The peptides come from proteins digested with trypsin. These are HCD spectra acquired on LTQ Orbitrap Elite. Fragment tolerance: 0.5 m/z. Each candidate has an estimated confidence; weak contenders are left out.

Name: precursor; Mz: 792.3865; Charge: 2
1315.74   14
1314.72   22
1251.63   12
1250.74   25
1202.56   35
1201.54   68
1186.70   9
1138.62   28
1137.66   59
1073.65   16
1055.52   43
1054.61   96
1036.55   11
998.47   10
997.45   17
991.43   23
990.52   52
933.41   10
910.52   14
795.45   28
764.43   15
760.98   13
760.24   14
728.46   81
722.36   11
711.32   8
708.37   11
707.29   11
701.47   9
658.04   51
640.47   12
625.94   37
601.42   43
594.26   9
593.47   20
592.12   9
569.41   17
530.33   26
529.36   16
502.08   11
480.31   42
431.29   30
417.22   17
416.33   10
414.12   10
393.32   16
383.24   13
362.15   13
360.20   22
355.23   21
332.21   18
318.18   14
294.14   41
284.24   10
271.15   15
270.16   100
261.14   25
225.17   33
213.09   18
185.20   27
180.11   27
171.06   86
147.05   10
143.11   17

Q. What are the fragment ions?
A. y1 +K (147.05), y2 +M(+15.99) (294.14), y3 +V (393.32), y4 +S (480.31), y5 +L (593.47), y6 +D (708.37), y7 +S (795.45), y8 +D (910.52), y9 +S (997.45), y10 +G (1054.61), y11 +M(+15.99) (1201.54), y11 2+ (601.42), y12 +I (1314.72), y12 2+ (658.04), y13 2+ +V (707.29), b2 +VA (171.06), b3 +V (270.16), b4 +I (383.24), b5 +M(+15.99) (530.33), b6-H2O (569.41), a2 (143.11), a4 (355.23), y9 13C (998.47), y10 13C (1055.52), y11 13C (1202.56), y12 13C (1315.74)

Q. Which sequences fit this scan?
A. VAVIM(+15.99)GSDSDLSVM(+15.99)K
Reliability: 0.99

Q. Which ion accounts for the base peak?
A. The m/z 270.16 peak is b3, meaning the first 3 residues (VAV), charge 1+.

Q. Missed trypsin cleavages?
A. No missed sites.